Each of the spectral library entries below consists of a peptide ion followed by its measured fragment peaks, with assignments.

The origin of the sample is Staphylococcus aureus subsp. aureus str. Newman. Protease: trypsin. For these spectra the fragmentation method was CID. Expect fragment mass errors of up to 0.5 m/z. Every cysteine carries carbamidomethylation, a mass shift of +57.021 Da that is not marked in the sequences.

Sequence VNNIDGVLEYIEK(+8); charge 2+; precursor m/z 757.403
- x = 328.13 | abundance = 5 | ion = b3
- x = 379.26 | abundance = 5 | ion = y3-18
- x = 413.40 | abundance = 5 | ion = a4
- x = 441.28 | abundance = 7 | ion = b4
- x = 535.32 | abundance = 8
- x = 556.39 | abundance = 7 | ion = b5
- x = 560.41 | abundance = 14 | ion = y4
- x = 604.91 | abundance = 8
- x = 654.68 | abundance = 5
- x = 666.51 | abundance = 5
- x = 669.67 | abundance = 4
- x = 672.69 | abundance = 8
- x = 673.50 | abundance = 7
- x = 678.68 | abundance = 9
- x = 679.44 | abundance = 6
- x = 681.81 | abundance = 5
- x = 682.47 | abundance = 12
- x = 688.58 | abundance = 7
- x = 689.43 | abundance = 17 | ion = y5
- x = 691.13 | abundance = 6
- x = 695.49 | abundance = 8 | ion = b7-17
- x = 702.08 | abundance = 8
- x = 707.76 | abundance = 8
- x = 711.02 | abundance = 6
- x = 712.40 | abundance = 8 | ion = b7
- x = 713.88 | abundance = 7
- x = 718.05 | abundance = 15
- x = 719.58 | abundance = 6
- x = 723.60 | abundance = 5
- x = 729.48 | abundance = 6
- x = 733.15 | abundance = 5
- x = 735.36 | abundance = 5
- x = 736.32 | abundance = 12
- x = 739.28 | abundance = 16
- x = 740.15 | abundance = 17
- x = 742.20 | abundance = 5
- x = 745.32 | abundance = 9
- x = 746.14 | abundance = 11
- x = 747.26 | abundance = 6
- x = 748.14 | abundance = 7
- x = 802.46 | abundance = 31 | ion = y6
- x = 803.78 | abundance = 6
- x = 808.70 | abundance = 6
- x = 810.87 | abundance = 6
- x = 811.53 | abundance = 9
- x = 815.65 | abundance = 17
- x = 816.63 | abundance = 6
- x = 821.31 | abundance = 5
- x = 825.52 | abundance = 7 | ion = b8
- x = 826.55 | abundance = 5
- x = 832.59 | abundance = 12
- x = 843.16 | abundance = 7
- x = 850.97 | abundance = 9
- x = 851.58 | abundance = 5
- x = 852.30 | abundance = 7
- x = 853.37 | abundance = 9
- x = 854.03 | abundance = 6
- x = 856.85 | abundance = 6
- x = 859.15 | abundance = 5
- x = 860.43 | abundance = 15
- x = 867.75 | abundance = 15
- x = 878.27 | abundance = 9
- x = 882.23 | abundance = 7
- x = 882.99 | abundance = 32
- x = 888.57 | abundance = 30
- x = 892.83 | abundance = 32
- x = 900.87 | abundance = 5
- x = 901.59 | abundance = 12 | ion = y7
- x = 903.23 | abundance = 5
- x = 908.23 | abundance = 26
- x = 909.15 | abundance = 11
- x = 910.28 | abundance = 10
- x = 911.54 | abundance = 5
- x = 917.07 | abundance = 10
- x = 919.86 | abundance = 5
- x = 920.63 | abundance = 4
- x = 929.01 | abundance = 5
- x = 932.41 | abundance = 5
- x = 936.34 | abundance = 7
- x = 937.48 | abundance = 5
- x = 940.95 | abundance = 14
- x = 941.59 | abundance = 12 | ion = y8-17
- x = 953.09 | abundance = 4
- x = 953.85 | abundance = 9
- x = 954.62 | abundance = 6
- x = 958.58 | abundance = 21 | ion = y8
- x = 981.67 | abundance = 9
- x = 996.83 | abundance = 6
- x = 1000.63 | abundance = 5
- x = 1014.78 | abundance = 100
- x = 1015.66 | abundance = 11
- x = 1018.00 | abundance = 6
- x = 1040.90 | abundance = 6
- x = 1063.79 | abundance = 6
- x = 1072.63 | abundance = 6
- x = 1073.65 | abundance = 60 | ion = y9
- x = 1076.88 | abundance = 6
- x = 1186.79 | abundance = 10 | ion = y10
- x = 1300.77 | abundance = 14 | ion = y11
- x = 1425.92 | abundance = 5
ID confidence: secure, 99%